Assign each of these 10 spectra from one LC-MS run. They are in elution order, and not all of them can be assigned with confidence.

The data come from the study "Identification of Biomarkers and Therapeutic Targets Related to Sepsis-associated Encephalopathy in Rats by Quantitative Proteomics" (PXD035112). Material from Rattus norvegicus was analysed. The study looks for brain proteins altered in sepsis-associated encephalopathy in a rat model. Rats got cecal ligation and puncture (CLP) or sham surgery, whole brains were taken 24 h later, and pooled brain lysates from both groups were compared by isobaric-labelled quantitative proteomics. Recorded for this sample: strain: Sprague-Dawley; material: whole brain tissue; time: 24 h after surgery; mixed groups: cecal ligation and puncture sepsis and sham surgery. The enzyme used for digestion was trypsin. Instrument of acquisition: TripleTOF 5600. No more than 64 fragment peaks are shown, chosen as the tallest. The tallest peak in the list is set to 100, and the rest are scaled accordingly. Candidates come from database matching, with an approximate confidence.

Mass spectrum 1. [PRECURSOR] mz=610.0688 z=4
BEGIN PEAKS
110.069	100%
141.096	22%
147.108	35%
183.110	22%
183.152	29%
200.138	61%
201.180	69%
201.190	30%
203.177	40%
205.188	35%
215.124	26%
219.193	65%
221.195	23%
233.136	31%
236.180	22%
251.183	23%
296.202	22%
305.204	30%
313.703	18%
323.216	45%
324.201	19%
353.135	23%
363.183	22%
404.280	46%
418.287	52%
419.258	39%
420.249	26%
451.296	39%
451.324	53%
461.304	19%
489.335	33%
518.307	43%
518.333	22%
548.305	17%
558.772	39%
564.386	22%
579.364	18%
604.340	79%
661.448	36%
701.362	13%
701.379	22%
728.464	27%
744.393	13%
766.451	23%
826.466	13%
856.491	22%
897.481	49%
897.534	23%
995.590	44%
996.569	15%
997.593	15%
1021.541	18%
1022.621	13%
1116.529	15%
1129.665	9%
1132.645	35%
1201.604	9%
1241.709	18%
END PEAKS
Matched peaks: 451.324 y1 +K[iTRAQ8plex] | 826.466 y6 | 489.335 b2 +[iTRAQ8plex]-LA | 313.703 b3^2+ +H | 1116.529 b8 | 558.772 b8^2+ | 110.069 H immonium
Best hit: [iTRAQ8plex]-LAHAC[Carbamidomethyl]GSDWIPVGSSGSK[iTRAQ8plex] [uncertain]

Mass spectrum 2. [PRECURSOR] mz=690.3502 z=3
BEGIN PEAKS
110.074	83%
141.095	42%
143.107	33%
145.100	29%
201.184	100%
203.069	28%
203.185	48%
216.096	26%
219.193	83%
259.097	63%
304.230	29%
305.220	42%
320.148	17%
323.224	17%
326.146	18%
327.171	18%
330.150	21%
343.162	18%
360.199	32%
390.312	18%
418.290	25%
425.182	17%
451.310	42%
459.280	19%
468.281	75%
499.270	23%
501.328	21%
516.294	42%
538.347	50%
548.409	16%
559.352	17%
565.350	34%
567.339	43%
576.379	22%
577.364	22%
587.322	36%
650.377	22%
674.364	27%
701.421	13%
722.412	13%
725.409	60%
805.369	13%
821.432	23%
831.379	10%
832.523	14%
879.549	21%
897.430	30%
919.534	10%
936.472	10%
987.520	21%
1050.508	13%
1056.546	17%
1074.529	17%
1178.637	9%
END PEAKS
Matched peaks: nothing assigned
Best hit: unassigned

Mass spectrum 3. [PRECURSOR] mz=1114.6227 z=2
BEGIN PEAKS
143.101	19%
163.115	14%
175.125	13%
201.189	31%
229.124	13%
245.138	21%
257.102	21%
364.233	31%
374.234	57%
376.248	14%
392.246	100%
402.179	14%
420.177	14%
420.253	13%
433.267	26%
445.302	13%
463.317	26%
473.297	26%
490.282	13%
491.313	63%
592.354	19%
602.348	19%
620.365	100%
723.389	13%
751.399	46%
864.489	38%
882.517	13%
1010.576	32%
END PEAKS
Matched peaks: nothing assigned
Best hit: unassigned

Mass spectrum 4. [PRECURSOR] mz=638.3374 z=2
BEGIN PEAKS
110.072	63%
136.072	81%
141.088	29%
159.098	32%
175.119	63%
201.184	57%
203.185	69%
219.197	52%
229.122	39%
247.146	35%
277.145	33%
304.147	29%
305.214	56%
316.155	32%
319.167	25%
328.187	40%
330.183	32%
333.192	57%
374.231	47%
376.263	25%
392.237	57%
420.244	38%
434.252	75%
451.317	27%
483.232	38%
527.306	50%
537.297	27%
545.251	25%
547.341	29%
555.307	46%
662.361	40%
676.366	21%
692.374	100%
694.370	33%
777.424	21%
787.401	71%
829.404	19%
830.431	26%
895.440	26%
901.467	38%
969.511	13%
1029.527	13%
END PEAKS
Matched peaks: nothing assigned
Best hit: unknown

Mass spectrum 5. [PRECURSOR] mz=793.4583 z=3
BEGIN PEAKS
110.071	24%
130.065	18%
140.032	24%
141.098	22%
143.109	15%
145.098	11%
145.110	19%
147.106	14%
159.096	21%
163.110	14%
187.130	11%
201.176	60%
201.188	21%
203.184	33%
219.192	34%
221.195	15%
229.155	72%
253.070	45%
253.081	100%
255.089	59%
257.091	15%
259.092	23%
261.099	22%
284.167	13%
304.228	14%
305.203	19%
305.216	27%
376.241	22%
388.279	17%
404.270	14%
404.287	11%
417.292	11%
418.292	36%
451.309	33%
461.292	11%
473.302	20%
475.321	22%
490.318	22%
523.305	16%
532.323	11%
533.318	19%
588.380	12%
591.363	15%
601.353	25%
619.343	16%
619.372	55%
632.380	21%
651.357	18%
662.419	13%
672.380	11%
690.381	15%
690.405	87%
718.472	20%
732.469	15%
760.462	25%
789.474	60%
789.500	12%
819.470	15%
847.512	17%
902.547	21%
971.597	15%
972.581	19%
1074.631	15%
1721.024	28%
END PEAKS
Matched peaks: 451.309 y1 +K[iTRAQ8plex] | 404.287 b1 +[iTRAQ8plex]-V | 619.372 b3 +NT | 732.469 b4 +L | 789.474 b5 +G | 601.353 b3-H2O
Best hit: [iTRAQ8plex]-VNTLGDVETK[iTRAQ8plex]DM[Oxidation]K[iTRAQ8plex] [outside chance]

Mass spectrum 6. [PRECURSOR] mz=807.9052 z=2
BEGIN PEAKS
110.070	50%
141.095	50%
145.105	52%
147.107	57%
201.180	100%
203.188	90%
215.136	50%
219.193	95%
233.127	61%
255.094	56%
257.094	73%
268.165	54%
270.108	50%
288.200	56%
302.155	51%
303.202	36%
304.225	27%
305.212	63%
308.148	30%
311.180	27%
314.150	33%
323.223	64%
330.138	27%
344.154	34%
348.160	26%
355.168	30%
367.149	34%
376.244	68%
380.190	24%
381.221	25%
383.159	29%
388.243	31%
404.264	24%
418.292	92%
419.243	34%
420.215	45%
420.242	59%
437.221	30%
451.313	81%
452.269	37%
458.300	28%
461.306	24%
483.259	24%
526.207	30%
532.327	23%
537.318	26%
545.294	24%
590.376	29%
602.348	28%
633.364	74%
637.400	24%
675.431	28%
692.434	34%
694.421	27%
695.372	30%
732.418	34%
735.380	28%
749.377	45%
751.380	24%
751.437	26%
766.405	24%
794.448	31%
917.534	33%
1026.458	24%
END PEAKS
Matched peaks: nothing assigned
Best hit: unassigned

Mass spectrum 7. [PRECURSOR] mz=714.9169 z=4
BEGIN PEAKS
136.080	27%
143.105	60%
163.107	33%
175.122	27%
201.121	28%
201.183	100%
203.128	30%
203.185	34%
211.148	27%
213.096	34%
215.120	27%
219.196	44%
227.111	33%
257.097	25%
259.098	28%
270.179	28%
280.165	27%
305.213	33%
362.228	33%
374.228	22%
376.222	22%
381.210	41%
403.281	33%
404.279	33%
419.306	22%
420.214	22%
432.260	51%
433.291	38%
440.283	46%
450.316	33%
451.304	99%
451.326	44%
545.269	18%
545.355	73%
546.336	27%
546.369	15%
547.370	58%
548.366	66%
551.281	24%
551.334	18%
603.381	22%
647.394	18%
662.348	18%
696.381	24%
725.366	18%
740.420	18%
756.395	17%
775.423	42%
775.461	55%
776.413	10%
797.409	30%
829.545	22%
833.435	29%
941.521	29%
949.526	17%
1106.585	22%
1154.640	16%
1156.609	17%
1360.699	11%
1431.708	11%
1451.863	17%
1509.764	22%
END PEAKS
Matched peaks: nothing assigned
Best hit: unknown

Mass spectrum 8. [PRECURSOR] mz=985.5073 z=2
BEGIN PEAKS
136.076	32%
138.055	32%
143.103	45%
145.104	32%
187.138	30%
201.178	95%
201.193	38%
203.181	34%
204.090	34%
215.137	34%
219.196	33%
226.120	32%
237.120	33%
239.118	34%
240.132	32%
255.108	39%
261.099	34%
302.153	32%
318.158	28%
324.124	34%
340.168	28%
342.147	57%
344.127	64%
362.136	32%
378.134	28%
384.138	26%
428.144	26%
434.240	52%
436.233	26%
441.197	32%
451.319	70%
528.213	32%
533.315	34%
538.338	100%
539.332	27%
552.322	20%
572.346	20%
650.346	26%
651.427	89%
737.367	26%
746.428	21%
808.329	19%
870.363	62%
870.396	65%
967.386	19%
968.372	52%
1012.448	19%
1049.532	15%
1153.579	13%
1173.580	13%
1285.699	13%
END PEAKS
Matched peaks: nothing assigned
Best hit: unknown

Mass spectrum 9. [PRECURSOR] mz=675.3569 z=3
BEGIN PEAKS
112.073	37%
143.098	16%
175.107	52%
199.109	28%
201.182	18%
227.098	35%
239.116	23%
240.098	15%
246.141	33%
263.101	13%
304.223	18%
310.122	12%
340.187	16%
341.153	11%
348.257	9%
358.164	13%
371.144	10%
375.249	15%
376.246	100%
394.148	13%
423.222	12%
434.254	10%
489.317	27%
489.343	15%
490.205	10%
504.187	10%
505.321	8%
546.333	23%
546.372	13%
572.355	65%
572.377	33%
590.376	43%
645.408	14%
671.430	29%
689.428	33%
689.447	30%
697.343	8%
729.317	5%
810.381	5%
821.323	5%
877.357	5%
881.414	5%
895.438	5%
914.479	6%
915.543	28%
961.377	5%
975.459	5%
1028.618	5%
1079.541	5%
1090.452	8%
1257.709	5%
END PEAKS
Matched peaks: nothing assigned
Best hit: no peptide assigned

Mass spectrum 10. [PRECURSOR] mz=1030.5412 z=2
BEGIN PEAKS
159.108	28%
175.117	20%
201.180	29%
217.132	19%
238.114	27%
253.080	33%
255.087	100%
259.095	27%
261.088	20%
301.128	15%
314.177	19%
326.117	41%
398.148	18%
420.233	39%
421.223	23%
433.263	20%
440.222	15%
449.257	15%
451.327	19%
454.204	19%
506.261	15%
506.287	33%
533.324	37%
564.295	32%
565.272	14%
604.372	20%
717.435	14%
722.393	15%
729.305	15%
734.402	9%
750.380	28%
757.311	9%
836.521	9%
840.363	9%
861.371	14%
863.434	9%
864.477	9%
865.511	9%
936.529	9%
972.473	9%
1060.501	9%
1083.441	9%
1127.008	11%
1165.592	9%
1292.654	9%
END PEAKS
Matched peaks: nothing assigned
Best hit: no reliable match